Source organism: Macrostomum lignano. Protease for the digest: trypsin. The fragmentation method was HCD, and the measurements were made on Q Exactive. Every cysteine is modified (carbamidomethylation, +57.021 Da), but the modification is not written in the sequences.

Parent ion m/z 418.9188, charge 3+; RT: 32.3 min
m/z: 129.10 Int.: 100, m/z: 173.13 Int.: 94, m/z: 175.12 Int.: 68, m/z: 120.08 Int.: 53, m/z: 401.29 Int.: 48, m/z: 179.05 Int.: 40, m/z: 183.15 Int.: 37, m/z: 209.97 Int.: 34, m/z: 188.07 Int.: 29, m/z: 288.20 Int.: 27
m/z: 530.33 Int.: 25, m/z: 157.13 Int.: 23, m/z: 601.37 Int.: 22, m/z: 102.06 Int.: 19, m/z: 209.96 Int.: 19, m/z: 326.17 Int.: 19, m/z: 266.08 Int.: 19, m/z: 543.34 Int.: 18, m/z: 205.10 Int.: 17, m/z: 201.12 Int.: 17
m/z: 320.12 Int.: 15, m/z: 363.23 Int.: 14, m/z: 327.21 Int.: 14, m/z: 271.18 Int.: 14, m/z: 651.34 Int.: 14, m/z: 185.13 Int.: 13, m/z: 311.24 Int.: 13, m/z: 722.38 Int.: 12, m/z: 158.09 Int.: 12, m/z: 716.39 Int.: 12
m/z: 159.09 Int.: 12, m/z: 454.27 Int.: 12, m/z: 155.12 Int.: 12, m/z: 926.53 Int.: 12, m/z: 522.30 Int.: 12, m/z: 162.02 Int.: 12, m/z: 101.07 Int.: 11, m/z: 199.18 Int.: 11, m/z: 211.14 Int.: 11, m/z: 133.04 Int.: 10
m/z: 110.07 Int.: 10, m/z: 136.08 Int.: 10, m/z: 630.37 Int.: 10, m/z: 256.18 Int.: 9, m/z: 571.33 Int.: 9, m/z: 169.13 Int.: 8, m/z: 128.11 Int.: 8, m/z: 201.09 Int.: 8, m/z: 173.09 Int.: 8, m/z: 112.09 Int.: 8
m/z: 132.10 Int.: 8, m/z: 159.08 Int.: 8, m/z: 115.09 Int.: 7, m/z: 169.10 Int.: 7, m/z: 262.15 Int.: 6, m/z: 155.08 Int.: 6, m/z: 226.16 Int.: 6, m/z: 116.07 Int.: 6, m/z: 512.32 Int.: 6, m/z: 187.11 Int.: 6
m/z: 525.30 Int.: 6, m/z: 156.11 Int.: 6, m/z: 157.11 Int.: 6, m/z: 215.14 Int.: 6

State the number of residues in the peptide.
Its length is 11 residues.

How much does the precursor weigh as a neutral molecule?
It is 1253.735 Da, since (m/z − 1.00728) × 3 gives that value.

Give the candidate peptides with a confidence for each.
TVKPIDAELLR
Probability: 0.99
Next best: none

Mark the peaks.
175.12	y1
288.20	y2
401.29	y3
530.33	y4
601.37	y5
716.39	y6
926.53	y8
201.12	b2
157.11	y1-H2O
158.09	y1-NH3
271.18	y2-NH3
512.32	y4-H2O
173.13	a2
326.17	internal PID
454.27	internal KPID
102.06	imm E
112.09	imm R-NH3

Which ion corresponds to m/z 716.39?
m/z 716.39 = y6; the last 6 residues (DAELLR), charge 1+.

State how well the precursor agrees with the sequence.
A theoretical m/z of 418.9187 puts the error at +0.2 ppm.

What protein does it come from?
transketolase (A0A1I8IDB7), residues 1145 to 1155; it is shared, with other genes numbering 4.